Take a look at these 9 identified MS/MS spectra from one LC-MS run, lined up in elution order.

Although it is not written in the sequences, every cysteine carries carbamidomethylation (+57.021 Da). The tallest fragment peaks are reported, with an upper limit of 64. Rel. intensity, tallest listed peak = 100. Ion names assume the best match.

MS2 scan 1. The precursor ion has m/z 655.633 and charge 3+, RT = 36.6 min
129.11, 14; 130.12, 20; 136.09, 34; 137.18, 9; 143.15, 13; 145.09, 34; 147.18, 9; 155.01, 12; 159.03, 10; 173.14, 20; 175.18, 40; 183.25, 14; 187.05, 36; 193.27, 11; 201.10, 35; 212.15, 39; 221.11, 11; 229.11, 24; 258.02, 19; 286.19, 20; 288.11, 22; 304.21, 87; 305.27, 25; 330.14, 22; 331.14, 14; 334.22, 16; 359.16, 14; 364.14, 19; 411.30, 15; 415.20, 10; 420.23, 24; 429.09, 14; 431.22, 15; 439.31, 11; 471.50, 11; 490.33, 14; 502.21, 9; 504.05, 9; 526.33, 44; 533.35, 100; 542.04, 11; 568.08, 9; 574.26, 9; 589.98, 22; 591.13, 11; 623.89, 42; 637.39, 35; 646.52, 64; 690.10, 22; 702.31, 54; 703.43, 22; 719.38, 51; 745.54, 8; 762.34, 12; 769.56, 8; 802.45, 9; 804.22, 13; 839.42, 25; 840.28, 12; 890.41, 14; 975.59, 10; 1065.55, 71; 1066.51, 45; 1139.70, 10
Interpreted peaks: 175.18 is y1 +R; 304.21 is y2 +E; 490.33 is y4 +AD; 702.31 is y6 +PD; 839.42 is y7 +H; 420.23 is y7^2; 1065.55 is y9 +PE; 533.35 is y9^2; 589.98 is y10^2 +L; 690.10 is y12^2 +AE; 804.22 is y14^2 +VE; 173.14 is b2 +AT; 359.16 is b4 +GE; 286.19 is y2-H2O; 745.54 is y13-H2O^2; 212.15 is b3-H2O; 145.09 is a2; 703.43 is y6 M+1; 840.28 is y7 M+1; 1066.51 is y9 M+1
Proposed peptide: ATGEVEAELPEHPDADER, probability 0.99
Modifications: none | Intensity explained: 45% | Backbone bonds with an ion: 10 of 17 | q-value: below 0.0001 | From protein: DNA ligase A (ligA, A0QUW7) | Protein's organism: Mycolicibacterium smegmatis

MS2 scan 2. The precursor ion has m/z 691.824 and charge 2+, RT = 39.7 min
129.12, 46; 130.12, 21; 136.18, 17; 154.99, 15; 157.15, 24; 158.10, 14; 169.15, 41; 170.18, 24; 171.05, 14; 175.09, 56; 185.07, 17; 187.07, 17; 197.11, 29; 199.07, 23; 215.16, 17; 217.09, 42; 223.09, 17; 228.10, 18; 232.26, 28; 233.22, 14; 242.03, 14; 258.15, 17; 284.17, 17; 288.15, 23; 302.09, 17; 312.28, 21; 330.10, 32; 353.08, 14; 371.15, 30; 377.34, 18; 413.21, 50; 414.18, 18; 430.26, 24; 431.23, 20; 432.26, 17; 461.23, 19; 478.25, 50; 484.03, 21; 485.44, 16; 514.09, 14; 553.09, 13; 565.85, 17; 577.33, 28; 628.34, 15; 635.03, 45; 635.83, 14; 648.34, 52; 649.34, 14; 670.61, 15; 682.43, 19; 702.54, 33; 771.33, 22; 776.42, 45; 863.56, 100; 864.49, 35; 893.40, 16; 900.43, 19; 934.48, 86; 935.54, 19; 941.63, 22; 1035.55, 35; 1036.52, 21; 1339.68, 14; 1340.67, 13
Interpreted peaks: 175.09 is y1 +R; 377.34 is y3 +AM; 478.25 is y4 +T; 577.33 is y5 +V; 648.34 is y6 +A; 776.42 is y7 +Q; 863.56 is y8 +S; 934.48 is y9 +A; 1035.55 is y10 +T; 217.09 is b2 +ES; 157.15 is y1-H2O; 288.15 is y2-H2O; 461.23 is y4-NH3; 199.07 is b2-H2O; 330.10 is b3-H2O; 649.34 is y6 M+1; 864.49 is y8 M+1; 935.54 is y9 M+1; 1036.52 is y10 M+1
Proposed peptide: ESMTASQAVTAMR, probability 0.99
Modifications: none | Intensity explained: 44% | Backbone bonds with an ion: 10 of 12 | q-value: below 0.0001 | From protein: Glycerate kinase (MSMEG_2528, A0QVC7) | Protein's organism: Mycolicibacterium smegmatis

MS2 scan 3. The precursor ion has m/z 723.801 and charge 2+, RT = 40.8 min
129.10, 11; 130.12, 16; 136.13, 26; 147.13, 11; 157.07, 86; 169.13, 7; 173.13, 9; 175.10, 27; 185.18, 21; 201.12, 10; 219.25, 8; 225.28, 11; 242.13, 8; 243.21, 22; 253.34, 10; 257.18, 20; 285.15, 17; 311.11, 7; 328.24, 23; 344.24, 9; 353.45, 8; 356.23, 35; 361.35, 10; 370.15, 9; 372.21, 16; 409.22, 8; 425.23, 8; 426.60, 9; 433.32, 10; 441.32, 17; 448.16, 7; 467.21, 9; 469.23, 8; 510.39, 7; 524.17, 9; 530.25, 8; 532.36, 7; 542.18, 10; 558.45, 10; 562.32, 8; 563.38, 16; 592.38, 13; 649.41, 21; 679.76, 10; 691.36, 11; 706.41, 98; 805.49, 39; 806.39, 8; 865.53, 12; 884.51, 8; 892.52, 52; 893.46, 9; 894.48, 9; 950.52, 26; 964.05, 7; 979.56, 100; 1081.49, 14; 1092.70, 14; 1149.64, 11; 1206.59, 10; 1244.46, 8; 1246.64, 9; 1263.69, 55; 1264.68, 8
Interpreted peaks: 448.16 is y3 +WSR; 562.32 is y5 +GG; 691.36 is y6 +E; 950.52 is y9 +GSD; 1081.49 is y10 +M; 1244.46 is y11 +Y; 157.07 is y1-H2O; 532.36 is y10-H2O^2; 185.18 is b2-H2O; 469.23 is a4; 175.10 is y1 or a2; 136.13 is imm(Y)
Proposed peptide: TTYMGSDEGGWSR, probability 0.90
Modifications: none | Intensity explained: 22% | Backbone bonds with an ion: 6 of 12 | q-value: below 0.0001

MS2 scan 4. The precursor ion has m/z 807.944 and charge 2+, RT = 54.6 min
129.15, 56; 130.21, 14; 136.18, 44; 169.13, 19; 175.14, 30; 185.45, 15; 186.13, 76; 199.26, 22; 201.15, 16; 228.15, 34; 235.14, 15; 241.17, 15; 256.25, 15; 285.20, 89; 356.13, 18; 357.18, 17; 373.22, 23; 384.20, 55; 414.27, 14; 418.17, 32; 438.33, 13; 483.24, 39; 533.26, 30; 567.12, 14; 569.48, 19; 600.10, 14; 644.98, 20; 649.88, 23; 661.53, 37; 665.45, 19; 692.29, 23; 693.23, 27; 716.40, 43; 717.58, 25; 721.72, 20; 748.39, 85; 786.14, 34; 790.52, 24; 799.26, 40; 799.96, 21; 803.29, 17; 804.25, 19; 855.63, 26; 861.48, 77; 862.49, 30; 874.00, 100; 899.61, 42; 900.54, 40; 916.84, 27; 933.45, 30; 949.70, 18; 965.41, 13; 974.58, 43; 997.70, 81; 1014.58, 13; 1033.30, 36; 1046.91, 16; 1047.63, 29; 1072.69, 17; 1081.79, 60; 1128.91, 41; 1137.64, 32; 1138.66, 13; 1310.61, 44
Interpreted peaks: 175.14 is y1 +R; 899.61 is y9; 1014.58 is y10 +D; 373.22 is b3 +TRD; 716.40 is b6 +VED; 241.17 is b2-NH3; 356.13 is b3-NH3; 799.26 is prec-H2O^2; 717.58 is b6 M+1
Proposed peptide: TRDVEDIAIVGVATR, probability 0.90
Modifications: none | Intensity explained: 12% | Backbone bonds with an ion: 4 of 14 | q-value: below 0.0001

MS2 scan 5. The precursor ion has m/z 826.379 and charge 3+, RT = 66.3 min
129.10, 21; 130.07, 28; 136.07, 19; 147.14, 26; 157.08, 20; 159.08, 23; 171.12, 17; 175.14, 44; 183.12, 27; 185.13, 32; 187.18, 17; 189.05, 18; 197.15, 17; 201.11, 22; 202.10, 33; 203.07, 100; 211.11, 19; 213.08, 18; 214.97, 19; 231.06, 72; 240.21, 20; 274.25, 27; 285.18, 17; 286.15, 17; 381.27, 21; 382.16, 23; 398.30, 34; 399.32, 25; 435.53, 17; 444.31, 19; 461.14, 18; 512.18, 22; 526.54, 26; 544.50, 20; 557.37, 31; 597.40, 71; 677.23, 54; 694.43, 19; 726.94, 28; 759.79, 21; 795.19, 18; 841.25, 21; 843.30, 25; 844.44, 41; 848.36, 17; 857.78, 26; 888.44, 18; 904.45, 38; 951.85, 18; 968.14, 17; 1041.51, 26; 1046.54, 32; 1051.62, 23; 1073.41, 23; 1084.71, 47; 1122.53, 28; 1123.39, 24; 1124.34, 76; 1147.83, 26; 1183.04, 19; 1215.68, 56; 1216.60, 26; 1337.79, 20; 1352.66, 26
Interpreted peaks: 175.14 is y1 +R; 274.25 is y2 +V; 187.18 is y3^2 +V; 444.31 is y4 +A; 557.37 is y5 +L; 694.43 is y6 +H; 1215.68 is y11; 1352.66 is y12 +H; 677.23 is y12^2; 857.78 is y15^2 +DFV; 1073.41 is y19^2; 1124.34 is y20^2 +T; 231.06 is b2 +TE; 157.08 is y1-H2O; 213.08 is b2-H2O; 951.85 is b17-H2O^2; 203.07 is a2; 1216.60 is y11 M+1
Proposed peptide: TETSDDDDFVHSDTAFHLAVVR, probability 0.99
Modifications: none | Intensity explained: 37% | Backbone bonds with an ion: 11 of 21 | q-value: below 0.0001 | From protein: GntR family transcriptional regulator (MSMEI_2725, I7FKA9) | Protein's organism: Mycolicibacterium smegmatis

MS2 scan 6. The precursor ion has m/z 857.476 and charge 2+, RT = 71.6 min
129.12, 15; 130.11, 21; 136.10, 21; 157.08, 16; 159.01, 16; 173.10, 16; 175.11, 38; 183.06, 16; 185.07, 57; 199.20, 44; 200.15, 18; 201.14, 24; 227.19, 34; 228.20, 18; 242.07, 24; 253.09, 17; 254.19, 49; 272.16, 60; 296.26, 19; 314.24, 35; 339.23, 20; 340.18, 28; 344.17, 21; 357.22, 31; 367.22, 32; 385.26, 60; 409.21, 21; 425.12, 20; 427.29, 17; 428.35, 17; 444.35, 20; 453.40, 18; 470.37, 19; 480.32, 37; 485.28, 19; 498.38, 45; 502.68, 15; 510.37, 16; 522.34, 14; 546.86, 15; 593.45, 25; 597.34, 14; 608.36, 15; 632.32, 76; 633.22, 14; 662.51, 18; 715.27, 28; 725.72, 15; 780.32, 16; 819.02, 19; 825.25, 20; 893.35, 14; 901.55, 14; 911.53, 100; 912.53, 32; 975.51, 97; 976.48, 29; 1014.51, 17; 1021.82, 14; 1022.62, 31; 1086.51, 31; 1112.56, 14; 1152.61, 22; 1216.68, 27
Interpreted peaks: 632.32 is y6; 975.51 is y9 +PVM[+15.9949]; 1216.68 is y11 +LQ; 185.07 is b2 +IA; 272.16 is b3 +S; 385.26 is b4 +L; 498.38 is b5 +L; 129.12 is y1-H2O; 130.11 is y1-NH3; 201.14 is y2-NH3; 1086.51 is y10-NH3; 254.19 is b3-H2O; 367.22 is b4-H2O; 480.32 is b5-H2O; 593.45 is b6-H2O; 157.08 is a2; 357.22 is a4; 470.37 is a5; 633.22 is y6 M+1; 976.48 is y9 M+1
Proposed peptide: IASLLLQPVM[+15.9949]PESTAK, probability 0.90
Modifications: oxidation on M10 | Intensity explained: 44% | Backbone bonds with an ion: 6 of 15 | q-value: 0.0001 | From protein: Methionine--tRNA ligase (metG, I7FSA8) | Protein's organism: Mycolicibacterium smegmatis

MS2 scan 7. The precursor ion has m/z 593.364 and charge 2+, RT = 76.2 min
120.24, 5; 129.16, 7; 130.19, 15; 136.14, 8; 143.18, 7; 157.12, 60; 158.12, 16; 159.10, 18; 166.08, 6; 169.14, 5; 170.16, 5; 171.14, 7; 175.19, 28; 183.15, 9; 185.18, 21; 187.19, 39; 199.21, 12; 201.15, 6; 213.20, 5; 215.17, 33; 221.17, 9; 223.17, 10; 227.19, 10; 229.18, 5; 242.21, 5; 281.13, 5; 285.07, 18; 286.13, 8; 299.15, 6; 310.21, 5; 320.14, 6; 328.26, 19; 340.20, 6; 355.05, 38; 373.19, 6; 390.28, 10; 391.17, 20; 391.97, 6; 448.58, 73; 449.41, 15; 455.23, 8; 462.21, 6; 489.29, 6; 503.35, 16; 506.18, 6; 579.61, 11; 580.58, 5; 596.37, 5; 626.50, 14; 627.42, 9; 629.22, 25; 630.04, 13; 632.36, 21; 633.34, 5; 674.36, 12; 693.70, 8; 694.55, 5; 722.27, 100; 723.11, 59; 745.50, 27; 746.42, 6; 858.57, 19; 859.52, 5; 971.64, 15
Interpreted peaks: 175.19 is y1 +R; 503.35 is y5; 632.36 is y6 +E; 745.50 is y7 +I; 373.19 is y7^2; 858.57 is y8 +L; 971.64 is y9 +L; 215.17 is b2 +TL; 328.26 is b3 +L; 157.12 is y1-H2O; 310.21 is b3-H2O; 187.19 is a2; 633.34 is y6 M+1; 746.42 is y7 M+1; 859.52 is y8 M+1
Proposed peptide: TLLLIEGSALR, probability 0.99
Modifications: none | Intensity explained: 31% | Backbone bonds with an ion: 6 of 10 | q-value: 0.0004 | From protein: ABC transporter related protein (MSMEI_3059, I7FLC5) | Protein's organism: Mycolicibacterium smegmatis

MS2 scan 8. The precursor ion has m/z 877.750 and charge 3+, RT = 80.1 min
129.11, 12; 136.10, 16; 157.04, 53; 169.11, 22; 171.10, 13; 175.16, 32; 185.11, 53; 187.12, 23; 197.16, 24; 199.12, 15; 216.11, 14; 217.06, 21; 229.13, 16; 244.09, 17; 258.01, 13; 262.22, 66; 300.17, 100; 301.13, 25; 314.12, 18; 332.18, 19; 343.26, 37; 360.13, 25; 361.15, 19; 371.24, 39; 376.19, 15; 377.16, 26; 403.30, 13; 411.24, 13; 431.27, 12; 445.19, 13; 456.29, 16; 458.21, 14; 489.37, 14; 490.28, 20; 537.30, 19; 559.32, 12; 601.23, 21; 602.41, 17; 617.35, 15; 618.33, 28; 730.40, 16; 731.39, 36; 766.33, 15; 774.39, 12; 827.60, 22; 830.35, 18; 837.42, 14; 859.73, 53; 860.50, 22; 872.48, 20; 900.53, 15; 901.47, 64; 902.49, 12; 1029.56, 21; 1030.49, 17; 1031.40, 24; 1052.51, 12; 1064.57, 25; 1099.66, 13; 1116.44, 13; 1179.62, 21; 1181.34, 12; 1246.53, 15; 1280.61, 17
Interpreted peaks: 175.16 is y1 +R; 197.16 is y3^2 +M[+15.9949]A; 601.23 is y5 +HA; 830.35 is y8 +GGD; 1116.44 is y11 +NTA; 859.73 is y16^2; 1280.61 is y24^2; 185.11 is b2 +AL; 300.17 is b3 +D; 371.24 is b4 +A; 229.13 is y2-NH3; 376.19 is y3-NH3; 343.26 is a4; 456.29 is a5; 157.04 is y1-H2O or a2; 901.47 is y9 or b17^2; 136.10 is imm(Y)
Proposed peptide: ALDALDTDVPVYLENTAGGDHAM[+15.9949]AR, probability 0.90
Modifications: oxidation on M23 | Intensity explained: 40% | Backbone bonds with an ion: 10 of 24 | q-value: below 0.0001 | From protein: Endonuclease IV (MSMEG_1383, A0QS81) | Protein's organism: Mycolicibacterium smegmatis

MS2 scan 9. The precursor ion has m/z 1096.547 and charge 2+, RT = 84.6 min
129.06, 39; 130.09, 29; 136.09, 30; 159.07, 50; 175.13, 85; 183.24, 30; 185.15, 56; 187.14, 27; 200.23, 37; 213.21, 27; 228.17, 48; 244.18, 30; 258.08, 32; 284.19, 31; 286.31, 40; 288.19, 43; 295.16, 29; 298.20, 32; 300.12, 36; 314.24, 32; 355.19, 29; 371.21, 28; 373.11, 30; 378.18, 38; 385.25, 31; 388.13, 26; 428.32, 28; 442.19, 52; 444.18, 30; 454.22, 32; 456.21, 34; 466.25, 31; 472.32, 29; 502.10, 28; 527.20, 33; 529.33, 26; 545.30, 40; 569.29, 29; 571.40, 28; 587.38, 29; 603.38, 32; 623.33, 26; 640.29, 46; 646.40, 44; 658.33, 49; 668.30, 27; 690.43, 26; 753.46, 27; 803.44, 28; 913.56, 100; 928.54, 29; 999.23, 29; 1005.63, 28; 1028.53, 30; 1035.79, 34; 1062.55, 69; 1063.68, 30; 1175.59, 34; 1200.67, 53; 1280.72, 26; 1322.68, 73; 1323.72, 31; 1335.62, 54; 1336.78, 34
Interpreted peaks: 466.25 is y4; 603.38 is y5 +H; 690.43 is y6 +S; 1005.63 is y9 +GEE; 1062.55 is y10 +G; 1175.59 is y11 +L; 1322.68 is y12 +F; 803.44 is y15^2 +ALV; 185.15 is b2 +IA; 300.12 is b3 +D; 587.38 is b6 +GET; 658.33 is b7 +A; 129.06 is y1-H2O; 569.29 is b6-H2O; 640.29 is b7-H2O; 753.46 is b8-H2O; 1063.68 is y10 M+1; 1323.72 is y12 M+1
Proposed peptide: IADGETALVFLGGEESHAFTK, probability 0.99
Modifications: none | Intensity explained: 30% | Backbone bonds with an ion: 11 of 20 | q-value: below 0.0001

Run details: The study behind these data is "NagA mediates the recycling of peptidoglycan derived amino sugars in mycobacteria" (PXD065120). Organism of origin: Mycolicibacterium smegmatis. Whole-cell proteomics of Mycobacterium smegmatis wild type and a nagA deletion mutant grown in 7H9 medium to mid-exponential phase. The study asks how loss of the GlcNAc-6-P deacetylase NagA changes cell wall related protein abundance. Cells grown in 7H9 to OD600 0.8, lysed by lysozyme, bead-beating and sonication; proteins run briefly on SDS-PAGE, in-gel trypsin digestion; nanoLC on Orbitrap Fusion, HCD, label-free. Recorded for this sample: material: whole cells; medium: Middlebrook 7H9; time: mid-exponential phase (OD600 0.8); genotype: wild type. Proteins were subjected to digestion with trypsin. Instrument used: Orbitrap Fusion. Fragment tolerance: 0.5 m/z.